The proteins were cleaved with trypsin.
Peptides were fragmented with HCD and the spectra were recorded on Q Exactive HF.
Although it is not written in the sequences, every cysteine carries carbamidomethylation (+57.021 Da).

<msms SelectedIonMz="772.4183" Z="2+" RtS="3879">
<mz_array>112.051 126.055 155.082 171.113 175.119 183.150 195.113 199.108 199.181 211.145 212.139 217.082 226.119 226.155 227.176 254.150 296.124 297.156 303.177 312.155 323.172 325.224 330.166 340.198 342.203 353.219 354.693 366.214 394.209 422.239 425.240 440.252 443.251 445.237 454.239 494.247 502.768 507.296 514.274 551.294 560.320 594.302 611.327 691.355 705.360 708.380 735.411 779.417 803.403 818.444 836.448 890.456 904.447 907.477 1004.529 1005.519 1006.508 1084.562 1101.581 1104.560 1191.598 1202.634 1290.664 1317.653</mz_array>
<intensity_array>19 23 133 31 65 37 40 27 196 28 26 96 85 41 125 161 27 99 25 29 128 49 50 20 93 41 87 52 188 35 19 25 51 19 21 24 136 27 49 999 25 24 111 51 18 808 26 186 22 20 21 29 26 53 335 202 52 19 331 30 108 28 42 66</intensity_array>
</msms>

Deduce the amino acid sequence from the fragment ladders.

In neutral form, the 2+ precursor at m/z 772.4183 has a mass of 1542.822 Da.

y ions read from the C-terminal end; the starting point is water plus a proton (19.018):
y1 175.119: +156.101 = R
y2 303.177: +128.058 = Q
y4 514.274: +211.097 = a mass that would fit N + P
y5 611.327: +97.053 = P
y6 708.380: +97.053 = P
y7 779.417: +71.037 = A
y8 907.477: +128.060 = Q
y9 1004.529: +97.052 = P
y10 1101.581: +97.052 = P
y11 1202.634: +101.053 = T
y12 1317.653: +115.019 = D
From the last y ion to the intact peptide (MH+): 226.18 = tentatively L/I + L/I

b series (read from the N-terminus; start 1.007, a proton):
b2 227.176: +226.169 = tentatively L/I + L/I
b3 342.203: +115.027 = D
b4 443.251: +101.048 = T
b? 836.448: +393.197 = a stretch of undetermined residues

So far the sequence reads {226.169}DTPPQAPP{211.097}QR, with masses in place of the unread parts.

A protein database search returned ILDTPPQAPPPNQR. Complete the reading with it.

226.169 = IL (calculated 226.168)
211.097 = PN (calculated 211.096)
Whole peptide: calculated 1542.815 Da, measured 1542.822.

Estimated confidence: almost certain, 99%
Identified fragments: 171.113 is TP-CO internal, 175.119 is y1+, 195.113 is PP internal, 199.108 is TP internal, 199.181 is a2+, 217.082 is DT internal, 226.119 is PQ internal, 227.176 is b2+, 297.156 is PQA internal, 303.177 is y2+, 312.155 is LDT-H2O internal, 323.172 is PPQ internal, 330.166 is LDT internal, 342.203 is b3+, 394.209 is PPQA internal, 425.240 is b4-H2O+, 443.251 is b4+, 454.239 is y8++, 502.768 is y9++, 514.274 is y4+, 551.294 is y10++, 594.302 is y5-NH3+, 611.327 is y5+, 691.355 is y6-NH3+, 708.380 is y6+, 779.417 is y7+, 818.444 is b8-H2O+, 836.448 is b8+, 890.456 is y8-NH3+, 907.477 is y8+, 1004.529 is y9+, 1084.562 is y10-NH3+, 1101.581 is y10+, 1202.634 is y11+, 1317.653 is y12+